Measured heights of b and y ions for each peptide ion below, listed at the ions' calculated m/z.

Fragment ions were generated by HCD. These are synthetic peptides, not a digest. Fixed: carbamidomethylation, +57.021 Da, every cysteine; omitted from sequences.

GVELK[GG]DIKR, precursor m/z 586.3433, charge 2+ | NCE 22
157.097	23	b2
175.119	36	y1
286.140	28	b3
303.214	14	y2
399.224	5	b4
416.298	13	y3
443.777	51	y6++
499.287	29	b8++
508.298	100	y7++
531.325	24	y4
557.833	28	y8++
641.362	18	b5
756.389	12	b6
773.463	46	y5
869.473	20	b7
886.547	29	y6
997.568	21	b8
1015.589	30	y7

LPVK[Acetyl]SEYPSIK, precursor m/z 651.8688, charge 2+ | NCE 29
147.113	10	y1
211.144	11	b2
260.197	4	y2
310.213	4	b3
347.229	2	y3
444.282	16	y4
480.318	7	b4
497.266	4	y8++
546.800	5	y9++
567.350	2	b5
595.327	100	y10++
607.345	8	y5
696.393	4	b6
736.388	4	y6
823.420	26	y7
859.456	8	b7
993.525	24	y8
1043.541	4	b9
1092.594	16	y9
1156.625	2	b10
1189.646	5	y10

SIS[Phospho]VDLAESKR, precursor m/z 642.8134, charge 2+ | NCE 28
175.119	13	y1
201.123	14	b2
303.214	5	y2
352.208	3	y6++
368.122	9	b3
390.246	16	y3
459.256	4	y8++
519.289	19	y4
542.755	19	y9++
582.217	7	b5
590.326	34	y5
703.410	38	y6
818.437	100	y7
917.505	26	y8
1084.503	22	y9

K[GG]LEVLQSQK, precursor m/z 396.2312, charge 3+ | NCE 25
147.113	32	y1
275.171	6	y2
302.177	18	y5++
356.229	31	b2
362.203	53	y3
485.272	82	b3
490.262	72	y4
584.340	100	b4
603.346	78	y5
697.424	16	b5
702.414	35	y6
831.457	9	y7

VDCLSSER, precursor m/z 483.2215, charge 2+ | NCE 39
175.119	37	y1
215.103	20	b2
304.162	5	y2
375.133	12	b3
391.194	16	y3
478.226	100	y4
488.217	1	b4
591.310	56	y5
751.340	66	y6
866.367	60	y7

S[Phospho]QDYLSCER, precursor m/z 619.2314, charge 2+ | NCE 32
175.119	11	y1
304.162	5	y2
332.658	1	y5++
411.091	6	b3
464.192	15	y3
551.224	90	y4
664.308	65	y5
827.372	100	y6
942.399	48	y7
1070.457	1	y8